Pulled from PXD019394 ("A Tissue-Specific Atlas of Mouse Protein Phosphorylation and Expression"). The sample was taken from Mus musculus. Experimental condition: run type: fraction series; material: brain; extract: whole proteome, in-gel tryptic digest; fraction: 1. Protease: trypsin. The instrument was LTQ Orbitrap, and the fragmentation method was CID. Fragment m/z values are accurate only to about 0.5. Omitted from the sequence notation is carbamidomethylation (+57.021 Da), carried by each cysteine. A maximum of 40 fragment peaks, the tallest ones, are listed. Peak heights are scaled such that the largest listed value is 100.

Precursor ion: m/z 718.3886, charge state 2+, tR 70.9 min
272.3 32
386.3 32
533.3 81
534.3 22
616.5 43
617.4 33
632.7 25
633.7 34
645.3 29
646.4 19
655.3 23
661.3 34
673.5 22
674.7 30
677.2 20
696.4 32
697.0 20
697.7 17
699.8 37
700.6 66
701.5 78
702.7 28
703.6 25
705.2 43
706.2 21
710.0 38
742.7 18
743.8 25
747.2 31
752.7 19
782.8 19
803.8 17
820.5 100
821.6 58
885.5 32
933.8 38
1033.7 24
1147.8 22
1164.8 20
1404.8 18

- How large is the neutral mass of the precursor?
  The m/z less the proton mass (1.00728), all multiplied by 2, is 1434.763 Da.

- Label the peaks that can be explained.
  272.3: y2, 386.3: y3, 533.3: y4, 632.7: y5, 820.5: y7, 933.8: y8, 645.3: y11++, 616.5: b5, 1164.8: b10, 885.5: b8-H2O, 1033.7: b9-NH3, 1147.8: b10-NH3, 534.3: y4 isotope, 821.6: y7 isotope

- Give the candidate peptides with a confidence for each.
  FLNQLTSVFNPR
Match confidence: firm

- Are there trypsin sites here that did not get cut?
  Missed sites: 0.

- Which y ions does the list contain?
  y2, y3, y4, y5, y7, y8 and y11.

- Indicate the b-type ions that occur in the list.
  b5 and b10.

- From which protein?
  E3 ubiquitin-protein ligase UBR4 (Ubr4, A2AN08), residues 193 to 204.